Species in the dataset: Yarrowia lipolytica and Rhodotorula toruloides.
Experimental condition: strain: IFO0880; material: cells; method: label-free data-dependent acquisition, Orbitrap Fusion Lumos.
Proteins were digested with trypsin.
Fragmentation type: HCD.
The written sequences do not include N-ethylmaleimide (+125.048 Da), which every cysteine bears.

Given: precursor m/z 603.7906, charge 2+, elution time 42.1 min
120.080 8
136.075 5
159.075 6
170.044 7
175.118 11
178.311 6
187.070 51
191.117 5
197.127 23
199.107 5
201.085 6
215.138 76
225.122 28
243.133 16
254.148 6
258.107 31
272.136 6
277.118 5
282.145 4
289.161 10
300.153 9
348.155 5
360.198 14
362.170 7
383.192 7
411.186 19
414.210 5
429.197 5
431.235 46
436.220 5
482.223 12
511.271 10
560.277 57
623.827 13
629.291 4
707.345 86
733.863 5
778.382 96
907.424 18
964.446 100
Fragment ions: 175.118 (y1+ +R), 289.161 (y2+ +N), 360.198 (y3+ +A), 431.235 (y4+ +A), 560.277 (y5+ +E), 707.345 (y6+ +F), 778.382 (y7+ +A), 907.424 (y8+ +E), 964.446 (y9+ +G), 243.133 (b2+ +EL), 300.153 (b3+ +G), 429.197 (b4+ +E), 272.136 (y2-NH3+), 414.210 (y4-NH3+), 225.122 (b2-H2O+), 282.145 (b3-H2O+), 411.186 (b4-H2O+), 482.223 (b5-H2O+), 629.291 (b6-H2O+), 215.138 (a2+), 159.075 (int GE-CO), 187.070 (int GE), 201.085 (int EA), 258.107 (int GEA), 277.118 (int FE), 348.155 (int EAF), 120.080 (imm F)
Top hit: ELGEAFEAANR (99%)
Mods: none; Formula: C51H79N15O19; Calculated monoisotopic mass: 1205.5677 Da; Error: -0.8 ppm; Cleavages seen: 9 of 10; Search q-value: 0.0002